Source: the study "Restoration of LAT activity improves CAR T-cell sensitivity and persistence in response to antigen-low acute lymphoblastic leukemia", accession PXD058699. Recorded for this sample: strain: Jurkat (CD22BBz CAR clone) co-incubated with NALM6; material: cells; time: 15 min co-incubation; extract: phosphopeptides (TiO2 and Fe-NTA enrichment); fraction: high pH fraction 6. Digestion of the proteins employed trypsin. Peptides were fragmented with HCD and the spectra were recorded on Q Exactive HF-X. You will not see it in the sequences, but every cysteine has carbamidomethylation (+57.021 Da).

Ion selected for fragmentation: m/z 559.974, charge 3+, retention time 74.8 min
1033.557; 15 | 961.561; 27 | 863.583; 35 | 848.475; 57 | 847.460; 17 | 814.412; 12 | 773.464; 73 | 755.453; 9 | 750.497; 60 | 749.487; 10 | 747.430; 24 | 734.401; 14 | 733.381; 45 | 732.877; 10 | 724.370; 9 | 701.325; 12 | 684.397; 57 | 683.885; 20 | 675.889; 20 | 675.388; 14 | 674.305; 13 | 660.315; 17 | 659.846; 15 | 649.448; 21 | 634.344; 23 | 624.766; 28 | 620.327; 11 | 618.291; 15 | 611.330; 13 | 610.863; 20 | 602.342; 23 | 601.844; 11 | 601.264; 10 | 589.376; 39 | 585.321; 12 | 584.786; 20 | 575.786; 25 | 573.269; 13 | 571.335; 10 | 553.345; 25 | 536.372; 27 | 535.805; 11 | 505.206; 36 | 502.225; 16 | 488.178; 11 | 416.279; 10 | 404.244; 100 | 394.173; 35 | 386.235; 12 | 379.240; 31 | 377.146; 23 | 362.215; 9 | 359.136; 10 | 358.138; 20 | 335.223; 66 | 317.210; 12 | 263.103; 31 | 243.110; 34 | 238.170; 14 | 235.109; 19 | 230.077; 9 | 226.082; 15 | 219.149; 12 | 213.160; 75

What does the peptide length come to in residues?
Peptide length = 14 residues.

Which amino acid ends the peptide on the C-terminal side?
K (lysine).

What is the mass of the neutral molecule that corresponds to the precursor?
Result 1676.900 Da; calc: (m/z − 1.00728) × 3.

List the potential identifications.
LVFDNQLTIK[+4.0251]S[+79.9663]PSK[+4.0251], probability 98%

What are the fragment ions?
404.244 y4-H3PO4, 213.160 b2, 335.223 y3, 750.497 y7-H3PO4, 684.397 y12-H3PO4^2, 848.475 y7, 733.381 y12^2, 505.206 FDNQ internal, 863.583 y8-H3PO4, 243.110 NQ internal, 263.103 FD internal, 536.372 y5-H3PO4, 961.561 y8, 553.345 y10-H3PO4^2, 747.430 y6, 602.342 y10^2, 377.146 FDN internal, 634.344 y5, 649.448 y6-H3PO4, 610.863 y11-H3PO4^2, 358.138 DNQ internal, 235.109 FD-CO internal, 502.225 y4, 659.846 y11^2, 238.170 y2, 317.210 y3-H2O, 724.370 y12-H2O^2, 230.077 DN internal